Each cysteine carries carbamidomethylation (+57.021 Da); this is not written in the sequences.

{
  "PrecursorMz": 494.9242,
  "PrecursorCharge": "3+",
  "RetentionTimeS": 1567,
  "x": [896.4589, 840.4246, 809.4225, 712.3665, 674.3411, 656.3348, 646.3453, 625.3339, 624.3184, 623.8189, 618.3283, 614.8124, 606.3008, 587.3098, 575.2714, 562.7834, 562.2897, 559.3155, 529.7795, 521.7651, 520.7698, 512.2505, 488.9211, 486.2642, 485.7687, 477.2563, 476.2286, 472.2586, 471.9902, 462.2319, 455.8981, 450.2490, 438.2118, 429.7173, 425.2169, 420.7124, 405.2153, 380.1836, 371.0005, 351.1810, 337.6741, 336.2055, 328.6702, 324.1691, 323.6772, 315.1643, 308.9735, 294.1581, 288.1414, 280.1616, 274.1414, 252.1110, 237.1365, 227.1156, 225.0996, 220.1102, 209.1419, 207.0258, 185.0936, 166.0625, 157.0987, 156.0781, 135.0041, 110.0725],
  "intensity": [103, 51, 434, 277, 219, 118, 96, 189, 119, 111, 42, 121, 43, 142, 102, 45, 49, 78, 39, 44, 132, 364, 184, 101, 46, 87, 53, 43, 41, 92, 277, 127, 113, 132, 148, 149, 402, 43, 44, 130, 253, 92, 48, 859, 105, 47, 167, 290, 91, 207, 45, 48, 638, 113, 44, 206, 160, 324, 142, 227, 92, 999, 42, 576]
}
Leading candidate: VHVNHSPSISTPAH
Match probability: 99%
Elemental formula: C64H99N21O20
Calculated mass: 1481.7375 Da
Share of listed intensity explained: 78%
Bond coverage: 12 of 13
Protein: Calcium-activated chloride channel regulator 2 (CLCA2, Q9UQC9)
Position in protein: 689-702
Measured neutral mass: 1481.751 Da
Order not fixed by the main ion series: V1-H2
Peak identities: 156.0781 (y1+); 227.1156 (y2+); 324.1691 (y3+); 425.2169 (y4+); 512.2505 (y5+); 625.3339 (y6+); 712.3665 (y7+); 809.4225 (y8+); 405.2153 (y8++); 896.4589 (y9+); 623.8189 (y12++); 237.1365 (b2+); 336.2055 (b3+); 450.2490 (b4+); 587.3098 (b5+); 294.1581 (b5++); 674.3411 (b6+); 337.6741 (b6++); 429.7173 (b8++); 486.2642 (b9++); 529.7795 (b10++); 614.8124 (y12-H2O++); 656.3348 (b6-H2O+); 328.6702 (b6-H2O++); 840.4246 (b8-H2O+); 420.7124 (b8-H2O++); 477.2563 (b9-H2O++); 520.7698 (b10-H2O++); 209.1419 (a2+); 559.3155 (a5+); 646.3453 (a6+); 488.9211 (parent-H2O+++); 157.0987 (internal SP-CO); 185.0936 (internal SP); 225.0996 (internal HS); 252.1110 (internal NH); 351.1810 (internal HVN); 438.2118 (internal VNHS); 110.0725 (Imm-H); 624.3184 (y12++ isotope)

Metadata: Origin (species): Homo sapiens. Fragmentation by HCD.